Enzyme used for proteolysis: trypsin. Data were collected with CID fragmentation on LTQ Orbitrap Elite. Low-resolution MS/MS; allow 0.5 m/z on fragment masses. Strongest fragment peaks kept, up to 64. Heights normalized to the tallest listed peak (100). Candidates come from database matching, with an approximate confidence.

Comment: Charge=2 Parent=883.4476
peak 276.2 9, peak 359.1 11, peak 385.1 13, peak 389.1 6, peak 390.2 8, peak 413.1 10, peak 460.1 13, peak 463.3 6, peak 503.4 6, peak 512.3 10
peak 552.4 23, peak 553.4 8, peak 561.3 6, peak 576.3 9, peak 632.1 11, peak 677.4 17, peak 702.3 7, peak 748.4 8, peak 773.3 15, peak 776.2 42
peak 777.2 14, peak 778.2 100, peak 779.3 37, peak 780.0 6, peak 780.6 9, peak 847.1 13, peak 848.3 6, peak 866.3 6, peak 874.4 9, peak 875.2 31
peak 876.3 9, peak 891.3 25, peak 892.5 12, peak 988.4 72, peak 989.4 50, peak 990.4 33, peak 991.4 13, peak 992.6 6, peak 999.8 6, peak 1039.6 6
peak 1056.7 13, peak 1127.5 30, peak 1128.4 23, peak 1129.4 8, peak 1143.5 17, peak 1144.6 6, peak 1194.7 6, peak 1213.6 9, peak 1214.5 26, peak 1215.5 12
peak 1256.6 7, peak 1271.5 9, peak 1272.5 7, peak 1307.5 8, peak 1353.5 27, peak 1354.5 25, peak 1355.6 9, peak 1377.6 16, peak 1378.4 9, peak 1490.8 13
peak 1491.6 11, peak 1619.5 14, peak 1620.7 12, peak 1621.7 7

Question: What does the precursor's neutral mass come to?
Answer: M = (m/z − 1.00728) × 2 = 1764.881 Da.

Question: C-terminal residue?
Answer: That is lysine (K).

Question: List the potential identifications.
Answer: [Gln->pyro-Glu]-QPGFPEHVLPEYLEK, firm

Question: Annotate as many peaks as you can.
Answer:
mz,ion
276.2,y2
385.1,a4
389.1,y3
413.1,b4
677.4,y11++
776.2,b7
777.2,b7 iso1
778.2,y6
779.3,y6 iso1
874.4,parent-H2O++
875.2,b8
876.3,b8 iso1
891.3,y7
892.5,y7 iso1
988.4,b9
989.4,b9 iso1
990.4,y8
991.4,y8 iso1
1127.5,y9
1128.4,y9 iso1
1214.5,b11
1215.5,b11 iso1
1256.6,y10
1353.5,y11
1354.5,y11 iso1
1377.6,b12
1619.5,b14
1620.7,b14 iso1

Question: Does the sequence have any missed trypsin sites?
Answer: Zero missed sites.

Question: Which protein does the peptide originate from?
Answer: tRNA-cytidine(32) 2-sulfurtransferase (ttcA, Q8X8Q5), residues 81 to 95.